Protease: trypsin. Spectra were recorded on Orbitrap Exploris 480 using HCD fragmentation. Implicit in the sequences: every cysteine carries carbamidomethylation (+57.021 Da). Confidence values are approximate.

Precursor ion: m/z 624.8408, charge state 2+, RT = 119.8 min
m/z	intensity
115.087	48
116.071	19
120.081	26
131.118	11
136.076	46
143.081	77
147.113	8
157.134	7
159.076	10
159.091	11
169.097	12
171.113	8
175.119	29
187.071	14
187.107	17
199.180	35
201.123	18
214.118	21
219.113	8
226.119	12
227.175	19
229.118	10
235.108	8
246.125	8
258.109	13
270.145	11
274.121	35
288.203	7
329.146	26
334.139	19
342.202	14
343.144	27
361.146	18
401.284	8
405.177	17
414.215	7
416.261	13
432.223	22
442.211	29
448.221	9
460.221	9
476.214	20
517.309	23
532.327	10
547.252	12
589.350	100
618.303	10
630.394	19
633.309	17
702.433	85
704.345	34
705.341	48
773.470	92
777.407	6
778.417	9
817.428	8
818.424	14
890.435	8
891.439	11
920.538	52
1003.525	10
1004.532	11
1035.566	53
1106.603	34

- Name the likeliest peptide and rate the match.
  AAADFALGMLLR
Estimated probability: 99%

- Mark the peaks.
  115.087 = a(2) | 120.081 = F immonium | 143.081 = b(2) | 159.076 = int. AD-CO | 171.113 = int. LG | 175.119 = y(1) | 187.071 = int. AD | 199.180 = int. LL-CO | 214.118 = b(3) | 219.113 = int. FA | 227.175 = int. LL | 258.109 = int. AAD | 288.203 = y(2) | 329.146 = b(4) | 334.139 = int. ADF | 401.284 = y(3) | 405.177 = int. AADF | 448.221 = a(5) | 476.214 = b(5) | 532.327 = y(4) | 547.252 = b(6) | 589.350 = y(5) | 702.433 = y(6) | 773.470 = y(7) | 920.538 = y(8) | 1035.566 = y(9) | 1106.603 = y(10)

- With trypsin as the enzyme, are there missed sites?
  Zero missed sites.